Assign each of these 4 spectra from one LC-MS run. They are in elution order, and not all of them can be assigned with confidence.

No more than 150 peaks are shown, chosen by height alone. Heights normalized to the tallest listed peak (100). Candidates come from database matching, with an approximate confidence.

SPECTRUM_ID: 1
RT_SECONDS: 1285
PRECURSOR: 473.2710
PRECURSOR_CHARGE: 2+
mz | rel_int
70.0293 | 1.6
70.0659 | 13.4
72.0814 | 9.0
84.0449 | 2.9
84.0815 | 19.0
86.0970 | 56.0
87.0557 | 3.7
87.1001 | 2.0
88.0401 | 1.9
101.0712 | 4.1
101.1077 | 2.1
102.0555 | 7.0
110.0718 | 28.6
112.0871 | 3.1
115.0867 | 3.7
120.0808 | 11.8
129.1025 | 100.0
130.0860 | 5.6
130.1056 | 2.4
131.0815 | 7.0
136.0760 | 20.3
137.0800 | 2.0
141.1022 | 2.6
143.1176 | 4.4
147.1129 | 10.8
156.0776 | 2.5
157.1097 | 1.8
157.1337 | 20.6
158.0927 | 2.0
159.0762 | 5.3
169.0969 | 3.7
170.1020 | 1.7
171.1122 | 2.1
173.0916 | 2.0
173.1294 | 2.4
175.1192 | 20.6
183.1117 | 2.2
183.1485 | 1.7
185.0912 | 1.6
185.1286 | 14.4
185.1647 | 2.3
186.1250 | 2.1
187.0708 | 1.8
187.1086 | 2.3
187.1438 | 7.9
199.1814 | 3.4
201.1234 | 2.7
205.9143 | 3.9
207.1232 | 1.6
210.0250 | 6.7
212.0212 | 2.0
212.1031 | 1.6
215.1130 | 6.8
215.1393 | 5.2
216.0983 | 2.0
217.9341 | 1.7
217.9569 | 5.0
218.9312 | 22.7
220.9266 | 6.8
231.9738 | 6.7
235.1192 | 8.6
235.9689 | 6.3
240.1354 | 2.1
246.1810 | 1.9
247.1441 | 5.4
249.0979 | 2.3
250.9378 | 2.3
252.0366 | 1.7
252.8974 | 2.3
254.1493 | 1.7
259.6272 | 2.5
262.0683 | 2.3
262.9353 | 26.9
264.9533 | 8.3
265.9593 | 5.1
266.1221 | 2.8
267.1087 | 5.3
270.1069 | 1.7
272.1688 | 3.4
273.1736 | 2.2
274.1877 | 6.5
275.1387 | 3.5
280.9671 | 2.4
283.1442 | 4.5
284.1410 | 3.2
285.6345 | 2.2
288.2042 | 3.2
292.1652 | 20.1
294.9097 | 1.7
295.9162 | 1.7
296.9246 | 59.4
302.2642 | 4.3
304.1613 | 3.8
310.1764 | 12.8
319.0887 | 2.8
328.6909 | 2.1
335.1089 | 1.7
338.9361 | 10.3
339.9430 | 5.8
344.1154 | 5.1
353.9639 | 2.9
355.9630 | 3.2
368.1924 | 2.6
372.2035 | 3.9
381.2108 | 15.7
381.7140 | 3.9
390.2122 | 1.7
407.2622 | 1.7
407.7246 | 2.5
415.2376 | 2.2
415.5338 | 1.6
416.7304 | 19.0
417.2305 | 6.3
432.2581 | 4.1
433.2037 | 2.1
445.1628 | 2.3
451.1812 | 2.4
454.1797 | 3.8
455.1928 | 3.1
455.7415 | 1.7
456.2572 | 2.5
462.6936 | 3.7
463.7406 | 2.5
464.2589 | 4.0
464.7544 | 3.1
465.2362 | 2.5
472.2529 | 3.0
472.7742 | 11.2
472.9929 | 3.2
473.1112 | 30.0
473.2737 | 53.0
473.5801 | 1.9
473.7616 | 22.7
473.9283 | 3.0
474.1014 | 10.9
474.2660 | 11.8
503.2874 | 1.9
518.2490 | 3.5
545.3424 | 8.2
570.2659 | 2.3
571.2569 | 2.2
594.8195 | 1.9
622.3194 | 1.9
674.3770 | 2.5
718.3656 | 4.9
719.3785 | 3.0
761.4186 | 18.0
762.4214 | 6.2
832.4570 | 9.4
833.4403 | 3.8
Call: IASELKER
Conf.: 98%
Assignments: 175.1192 y1 | 304.1613 y2 | 432.2581 y3 | 545.3424 y4 | 674.3770 y5 | 761.4186 y6 | 381.2108 y6++ | 832.4570 y7 | 416.7304 y7++ | 185.1286 b2 | 157.1097 y1-H2O | 158.0927 y1-NH3 | 415.2376 y3-NH3 | 328.6909 y5-H2O++ | 372.2035 y6-H2O++ | 407.7246 y7-H2O++ | 254.1493 b3-H2O | 157.1337 a2 | 464.7544 p-NH3++ | 473.2737 p++ | 84.0449 imm(E-H2O) | 84.0815 imm(K-NH3) | 86.0970 imm(L/I) | 101.1077 imm(K) | 102.0555 imm(E) | 112.0871 imm(R-NH3) | 87.1001 imm(L/I) 13C | 381.7140 y6++ 13C | 417.2305 y7++ 13C | 762.4214 y6 13C

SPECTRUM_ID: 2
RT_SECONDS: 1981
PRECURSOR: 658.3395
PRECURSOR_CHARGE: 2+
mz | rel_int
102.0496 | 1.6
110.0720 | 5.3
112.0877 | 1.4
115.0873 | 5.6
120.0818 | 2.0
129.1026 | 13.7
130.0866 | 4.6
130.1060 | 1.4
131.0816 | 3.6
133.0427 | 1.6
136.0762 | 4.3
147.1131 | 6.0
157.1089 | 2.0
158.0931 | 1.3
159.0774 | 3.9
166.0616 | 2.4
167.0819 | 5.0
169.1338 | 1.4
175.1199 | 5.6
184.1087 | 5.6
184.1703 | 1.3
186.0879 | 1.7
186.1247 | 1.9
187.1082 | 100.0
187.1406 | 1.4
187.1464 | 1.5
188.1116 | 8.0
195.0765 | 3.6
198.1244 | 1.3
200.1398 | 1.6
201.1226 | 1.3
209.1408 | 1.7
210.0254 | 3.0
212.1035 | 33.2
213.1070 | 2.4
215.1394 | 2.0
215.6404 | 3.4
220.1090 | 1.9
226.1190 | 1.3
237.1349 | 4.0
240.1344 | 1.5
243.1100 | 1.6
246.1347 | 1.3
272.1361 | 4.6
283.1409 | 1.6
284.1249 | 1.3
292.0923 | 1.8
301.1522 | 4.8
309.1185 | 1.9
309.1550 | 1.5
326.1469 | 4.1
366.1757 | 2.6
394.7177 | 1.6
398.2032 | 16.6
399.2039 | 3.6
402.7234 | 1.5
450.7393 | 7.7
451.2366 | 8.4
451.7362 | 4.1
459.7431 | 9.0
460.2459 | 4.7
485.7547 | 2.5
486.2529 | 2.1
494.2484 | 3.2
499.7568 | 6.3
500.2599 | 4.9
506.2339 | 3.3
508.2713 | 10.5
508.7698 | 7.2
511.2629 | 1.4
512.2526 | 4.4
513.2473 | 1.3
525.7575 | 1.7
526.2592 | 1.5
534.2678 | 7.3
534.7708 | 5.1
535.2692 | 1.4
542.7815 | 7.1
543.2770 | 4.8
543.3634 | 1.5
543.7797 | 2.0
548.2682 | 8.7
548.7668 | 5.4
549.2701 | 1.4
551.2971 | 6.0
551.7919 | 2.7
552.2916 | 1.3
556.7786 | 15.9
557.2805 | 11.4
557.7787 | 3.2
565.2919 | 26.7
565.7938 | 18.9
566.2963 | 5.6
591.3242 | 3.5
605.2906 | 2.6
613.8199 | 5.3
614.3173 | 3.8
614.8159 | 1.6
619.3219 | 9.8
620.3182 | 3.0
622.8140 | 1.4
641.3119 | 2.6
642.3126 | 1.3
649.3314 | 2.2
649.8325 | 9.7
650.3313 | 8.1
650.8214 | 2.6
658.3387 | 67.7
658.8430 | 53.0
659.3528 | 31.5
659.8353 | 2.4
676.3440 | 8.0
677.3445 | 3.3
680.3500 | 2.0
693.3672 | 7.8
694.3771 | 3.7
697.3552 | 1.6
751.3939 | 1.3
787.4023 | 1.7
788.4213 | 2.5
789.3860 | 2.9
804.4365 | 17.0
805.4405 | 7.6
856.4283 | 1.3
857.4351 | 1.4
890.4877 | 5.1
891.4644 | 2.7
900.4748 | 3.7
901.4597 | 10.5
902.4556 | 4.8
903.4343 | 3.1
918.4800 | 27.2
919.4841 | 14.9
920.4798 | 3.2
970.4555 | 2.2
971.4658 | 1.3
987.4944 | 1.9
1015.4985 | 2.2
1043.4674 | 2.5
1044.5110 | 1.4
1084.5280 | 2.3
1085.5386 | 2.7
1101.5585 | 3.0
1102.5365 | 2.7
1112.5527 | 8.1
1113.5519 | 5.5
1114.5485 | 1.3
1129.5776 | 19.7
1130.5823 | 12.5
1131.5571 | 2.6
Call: unknown

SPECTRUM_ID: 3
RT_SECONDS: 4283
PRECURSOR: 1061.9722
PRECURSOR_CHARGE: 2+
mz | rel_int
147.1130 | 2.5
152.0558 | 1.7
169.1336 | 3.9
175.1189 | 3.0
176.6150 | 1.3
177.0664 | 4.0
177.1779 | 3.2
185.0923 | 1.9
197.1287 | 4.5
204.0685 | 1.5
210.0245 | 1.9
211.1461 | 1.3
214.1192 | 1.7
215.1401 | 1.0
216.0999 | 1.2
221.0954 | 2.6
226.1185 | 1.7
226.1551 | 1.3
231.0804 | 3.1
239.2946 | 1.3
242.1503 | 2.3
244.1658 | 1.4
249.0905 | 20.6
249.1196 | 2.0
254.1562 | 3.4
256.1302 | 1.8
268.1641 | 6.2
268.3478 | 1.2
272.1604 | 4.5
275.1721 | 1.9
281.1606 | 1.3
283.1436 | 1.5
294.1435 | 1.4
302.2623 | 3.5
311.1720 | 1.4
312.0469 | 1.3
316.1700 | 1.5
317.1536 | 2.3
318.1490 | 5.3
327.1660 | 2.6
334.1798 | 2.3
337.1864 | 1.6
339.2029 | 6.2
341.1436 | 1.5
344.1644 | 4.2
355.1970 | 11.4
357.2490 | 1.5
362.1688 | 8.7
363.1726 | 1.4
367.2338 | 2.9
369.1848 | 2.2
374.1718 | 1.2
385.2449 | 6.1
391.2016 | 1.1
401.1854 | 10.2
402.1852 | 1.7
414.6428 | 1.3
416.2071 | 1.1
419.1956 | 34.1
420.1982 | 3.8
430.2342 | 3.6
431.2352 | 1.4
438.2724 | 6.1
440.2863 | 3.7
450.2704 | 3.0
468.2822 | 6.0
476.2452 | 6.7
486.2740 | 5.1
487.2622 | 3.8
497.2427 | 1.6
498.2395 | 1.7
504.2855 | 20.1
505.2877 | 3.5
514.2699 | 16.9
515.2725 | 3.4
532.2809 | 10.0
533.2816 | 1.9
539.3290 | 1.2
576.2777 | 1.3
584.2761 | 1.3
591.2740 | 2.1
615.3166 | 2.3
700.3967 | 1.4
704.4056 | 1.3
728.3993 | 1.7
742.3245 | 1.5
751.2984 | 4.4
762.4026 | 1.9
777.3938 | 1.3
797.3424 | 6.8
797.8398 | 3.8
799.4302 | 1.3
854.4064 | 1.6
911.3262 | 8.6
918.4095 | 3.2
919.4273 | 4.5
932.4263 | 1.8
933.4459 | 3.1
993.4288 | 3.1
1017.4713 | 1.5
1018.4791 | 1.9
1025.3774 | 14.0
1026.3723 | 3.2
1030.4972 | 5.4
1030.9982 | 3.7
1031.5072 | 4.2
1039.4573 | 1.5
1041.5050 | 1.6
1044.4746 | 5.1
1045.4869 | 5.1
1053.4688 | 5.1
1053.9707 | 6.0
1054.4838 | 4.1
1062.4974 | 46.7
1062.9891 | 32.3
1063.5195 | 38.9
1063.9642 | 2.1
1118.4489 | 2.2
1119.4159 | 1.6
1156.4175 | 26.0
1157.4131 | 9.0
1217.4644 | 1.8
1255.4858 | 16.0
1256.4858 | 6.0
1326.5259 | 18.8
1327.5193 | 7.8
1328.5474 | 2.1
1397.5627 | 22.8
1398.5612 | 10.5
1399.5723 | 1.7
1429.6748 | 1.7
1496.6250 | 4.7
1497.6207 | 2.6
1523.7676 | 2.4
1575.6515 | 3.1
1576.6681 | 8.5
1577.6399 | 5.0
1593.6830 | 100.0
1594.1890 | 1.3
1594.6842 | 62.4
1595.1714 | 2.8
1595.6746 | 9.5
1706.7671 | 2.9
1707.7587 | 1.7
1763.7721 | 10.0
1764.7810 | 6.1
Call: no peptide assigned

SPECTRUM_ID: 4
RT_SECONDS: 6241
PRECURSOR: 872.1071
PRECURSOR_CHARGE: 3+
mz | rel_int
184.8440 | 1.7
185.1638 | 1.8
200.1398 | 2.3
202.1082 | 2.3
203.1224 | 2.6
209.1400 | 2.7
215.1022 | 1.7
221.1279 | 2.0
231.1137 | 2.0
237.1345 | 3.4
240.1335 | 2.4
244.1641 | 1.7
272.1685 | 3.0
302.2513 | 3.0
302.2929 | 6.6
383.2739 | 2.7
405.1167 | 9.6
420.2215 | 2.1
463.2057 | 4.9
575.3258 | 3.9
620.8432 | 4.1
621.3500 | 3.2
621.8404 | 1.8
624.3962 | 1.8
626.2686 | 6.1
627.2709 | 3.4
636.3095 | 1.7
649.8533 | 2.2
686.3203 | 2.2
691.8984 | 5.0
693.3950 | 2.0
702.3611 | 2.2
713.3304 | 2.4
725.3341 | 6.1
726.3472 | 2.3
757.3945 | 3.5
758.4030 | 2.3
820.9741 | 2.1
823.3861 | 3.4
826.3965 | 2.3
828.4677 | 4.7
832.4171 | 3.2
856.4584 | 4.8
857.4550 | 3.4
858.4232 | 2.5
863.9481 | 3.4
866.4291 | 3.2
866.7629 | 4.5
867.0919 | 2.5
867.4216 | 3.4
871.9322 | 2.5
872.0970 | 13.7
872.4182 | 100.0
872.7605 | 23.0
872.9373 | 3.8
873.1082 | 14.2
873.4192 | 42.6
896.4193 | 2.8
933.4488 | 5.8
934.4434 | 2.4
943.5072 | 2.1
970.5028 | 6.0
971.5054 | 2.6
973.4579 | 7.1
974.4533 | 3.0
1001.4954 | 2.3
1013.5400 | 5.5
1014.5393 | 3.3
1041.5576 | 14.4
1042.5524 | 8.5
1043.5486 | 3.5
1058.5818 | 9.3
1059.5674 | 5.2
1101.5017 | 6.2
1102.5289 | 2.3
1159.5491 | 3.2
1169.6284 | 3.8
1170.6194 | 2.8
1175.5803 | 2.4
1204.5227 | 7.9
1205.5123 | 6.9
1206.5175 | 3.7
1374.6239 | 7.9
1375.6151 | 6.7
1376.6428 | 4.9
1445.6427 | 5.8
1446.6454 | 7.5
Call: none found

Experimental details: The sample originates from Ectocarpus siliculosus. Conditions of this sample: strain: Ec32; material: histones from isolated nuclei; extract: acid-extracted histones, SDS-PAGE gel band, protease digest. Enzyme: trypsin. The spectra come from Q Exactive HF-X, and fragmentation was by HCD.